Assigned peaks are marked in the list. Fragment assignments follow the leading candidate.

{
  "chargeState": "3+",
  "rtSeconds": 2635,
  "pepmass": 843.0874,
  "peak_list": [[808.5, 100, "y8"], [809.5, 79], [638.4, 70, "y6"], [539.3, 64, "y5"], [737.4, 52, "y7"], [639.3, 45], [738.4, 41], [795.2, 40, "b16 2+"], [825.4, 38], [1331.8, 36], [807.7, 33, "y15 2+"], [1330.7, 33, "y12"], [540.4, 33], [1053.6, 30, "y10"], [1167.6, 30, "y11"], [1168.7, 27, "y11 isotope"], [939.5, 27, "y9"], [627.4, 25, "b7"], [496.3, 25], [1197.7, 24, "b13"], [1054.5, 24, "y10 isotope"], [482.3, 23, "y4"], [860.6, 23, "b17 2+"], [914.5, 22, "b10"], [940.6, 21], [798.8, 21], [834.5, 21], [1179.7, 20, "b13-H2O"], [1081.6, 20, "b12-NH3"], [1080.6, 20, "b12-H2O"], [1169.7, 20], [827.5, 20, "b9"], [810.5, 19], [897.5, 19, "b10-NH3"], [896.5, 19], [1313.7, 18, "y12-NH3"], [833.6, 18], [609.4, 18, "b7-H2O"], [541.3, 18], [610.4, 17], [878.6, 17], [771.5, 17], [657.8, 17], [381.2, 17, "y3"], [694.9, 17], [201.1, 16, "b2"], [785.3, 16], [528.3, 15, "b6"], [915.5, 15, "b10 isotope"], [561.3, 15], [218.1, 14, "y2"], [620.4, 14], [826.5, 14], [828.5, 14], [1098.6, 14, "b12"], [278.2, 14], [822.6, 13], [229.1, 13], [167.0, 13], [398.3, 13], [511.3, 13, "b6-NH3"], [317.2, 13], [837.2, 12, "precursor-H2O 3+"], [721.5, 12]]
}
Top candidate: ISVGGNVEASPSVYNNMAVVGTYAK [99%]
Modifications: none
Molecular formula: C110H175N29O37S
Intensity explained: 56%
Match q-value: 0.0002
Protein: Pyrrolo-quinoline quinone (Ccel_2464, B8I628)
Organism: Ruminiclostridium cellulolyticum
Order not shown by the fragments: I1-S2, V3-N6, E8-A9, P11-S12, A24-K25

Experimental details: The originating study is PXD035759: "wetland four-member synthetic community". The sample: organism: Ruminiclostridium cellulolyticum + Desulfovibrio vulgaris + Methanospirillum hungatei + Methanosaeta concilii; strain: H10 + Hildenborough + JF-1 + GP6; material: cells (quad-culture cell pellet); medium: modified VM medium with 10 g/L cellulose. Peptides were produced with trypsin as the protease. Instrument = LTQ Orbitrap Elite; fragmentation = HCD. Fragment masses are of low resolution, good to about 0.5 m/z.